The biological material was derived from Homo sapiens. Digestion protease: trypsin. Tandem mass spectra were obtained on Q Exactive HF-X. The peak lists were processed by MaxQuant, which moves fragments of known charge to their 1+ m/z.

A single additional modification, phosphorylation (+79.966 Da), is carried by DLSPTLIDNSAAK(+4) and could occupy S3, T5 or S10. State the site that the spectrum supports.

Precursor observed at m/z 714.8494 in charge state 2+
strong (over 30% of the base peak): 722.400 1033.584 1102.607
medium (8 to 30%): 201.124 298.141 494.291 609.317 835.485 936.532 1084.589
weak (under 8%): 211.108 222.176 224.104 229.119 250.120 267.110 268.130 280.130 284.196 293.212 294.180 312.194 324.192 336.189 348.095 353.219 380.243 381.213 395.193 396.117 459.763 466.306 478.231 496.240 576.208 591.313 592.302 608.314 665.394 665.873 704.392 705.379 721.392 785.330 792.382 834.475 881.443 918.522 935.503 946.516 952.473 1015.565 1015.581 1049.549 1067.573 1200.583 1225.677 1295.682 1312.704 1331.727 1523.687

Putting the modification on S3 matches b3 at 396.117, y9 at 936.532 and y10 at 1033.584; putting it on T5 does not. y8 at 835.485, y9 at 936.532 and y10 at 1033.584 will fit S3 but will not fit S10. The answer is S3, corresponding to DLS(ph)PTLIDNSAAK(+4).

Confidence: very strong
Peaks accounted for: 1102.61 y11-H3PO4 | 722.40 y7 | 1033.58 y10 | 609.32 y6 | 835.49 y8 | 936.53 y9 | 201.12 a2 | 494.29 y5 | 298.14 b3-H3PO4 | 396.12 b3 | 229.12 b2 | 222.18 y2 | 918.52 y9-H2O | 293.21 y3 | 380.24 y4 | 211.11 b2-H2O | 576.21 b5-H2O | 294.18 int. PTL-H2O | 459.76 y9-H2O++ | 395.19 b4-H3PO4 | 704.39 y7-H2O | 496.24 b5-H3PO4 | 705.38 y7-NH3 | 312.19 int. PTL | 1200.58 y11